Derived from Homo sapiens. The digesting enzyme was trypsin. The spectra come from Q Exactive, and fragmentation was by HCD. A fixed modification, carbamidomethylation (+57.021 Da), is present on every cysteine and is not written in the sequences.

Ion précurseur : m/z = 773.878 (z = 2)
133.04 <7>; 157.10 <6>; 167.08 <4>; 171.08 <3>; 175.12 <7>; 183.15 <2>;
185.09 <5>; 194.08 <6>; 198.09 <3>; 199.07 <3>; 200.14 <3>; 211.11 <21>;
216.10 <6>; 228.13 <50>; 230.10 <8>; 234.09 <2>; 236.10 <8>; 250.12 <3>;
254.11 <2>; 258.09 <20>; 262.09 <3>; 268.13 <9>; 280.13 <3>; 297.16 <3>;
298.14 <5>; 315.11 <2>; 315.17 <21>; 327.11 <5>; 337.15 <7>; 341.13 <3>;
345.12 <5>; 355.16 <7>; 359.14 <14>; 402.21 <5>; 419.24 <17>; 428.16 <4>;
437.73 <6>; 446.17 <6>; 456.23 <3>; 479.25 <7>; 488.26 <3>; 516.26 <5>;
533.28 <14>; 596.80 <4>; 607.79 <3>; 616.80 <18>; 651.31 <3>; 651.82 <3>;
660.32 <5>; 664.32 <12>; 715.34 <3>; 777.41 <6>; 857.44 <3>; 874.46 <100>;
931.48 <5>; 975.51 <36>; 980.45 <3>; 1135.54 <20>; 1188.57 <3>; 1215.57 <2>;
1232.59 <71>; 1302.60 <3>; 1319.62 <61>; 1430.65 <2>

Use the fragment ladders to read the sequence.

Taking the precursor at m/z 773.878 with its charge of 2+, we get a neutral mass of 1545.741 Da.

Stepping through the y ions from the C-terminus, beginning from water plus a proton (19.018):
y1 175.12: +156.10 = R
y3 419.24: +244.12 = tentatively F + P, or L/I + M, order unknown
y4 533.28: +114.04 = N
y5 664.32: +131.04 = M
y6 777.41: +113.09 = L/I
y7 874.46: +97.05 = P
y8 975.51: +101.05 = T
y9 1135.54: +160.03 = C(+57.02)
y10 1232.59: +97.05 = P
y11 1319.62: +87.03 = S
From the final y ion to the whole peptide (MH+): 227.13 = tentatively A + R, or L/I + N, or Q + V, order unknown

b-ion ladder, read starting at the N-terminus, from a single proton (1.007):
b2 228.13: +227.12 = tentatively A + R, or L/I + N, or Q + V, order unknown
b3 315.17: +87.04 = S

Result: [227.12]SPCTPLMN[244.12]R, incomplete where a mass is shown. Mass does not tell L from I, so L stands for either.

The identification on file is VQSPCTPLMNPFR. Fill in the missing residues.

VQ weighs 227.127, for the gap of 227.12.
PF weighs 244.121, for the gap of 244.12.
Whole peptide: calculated 1545.743 Da, measured 1545.741.

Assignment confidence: 99%
Peak annotations:
mz,ion
175.12,y(1)+
419.24,y(3)+
533.28,y(4)+
664.32,y(5)+
777.41,y(6)+
874.46,y(7)+
437.73,y(7)++
975.51,y(8)+
488.26,y(8)++
1135.54,y(9)+
1232.59,y(10)+
616.80,y(10)++
1319.62,y(11)+
660.32,y(11)++
228.13,b(2)+
315.17,b(3)+
402.21,y(3)-NH3+
516.26,y(4)-NH3+
857.44,y(7)-NH3+
479.25,y(8)-H2O++
1215.57,y(10)-NH3+
607.79,y(10)-H2O++
1302.60,y(11)-NH3+
651.31,y(11)-H2O++
1430.65,y(12)-NH3+
715.34,y(12)-H2O++
211.11,b(2)-NH3+
297.16,b(3)-H2O+
298.14,b(3)-NH3+
200.14,a(2)+
157.10,internal SP-CO
167.08,internal SP-H2O
185.09,internal SP
198.09,internal QS-H2O
216.10,internal QS
230.10,internal PC-CO
234.09,internal CT-CO
258.09,internal PC
262.09,internal CT
327.11,internal SPC-H2O
341.13,internal PCT-H2O
345.12,internal SPC
359.14,internal PCT
446.17,internal SPCT
456.23,internal PLMN
133.04,C(cam) immonium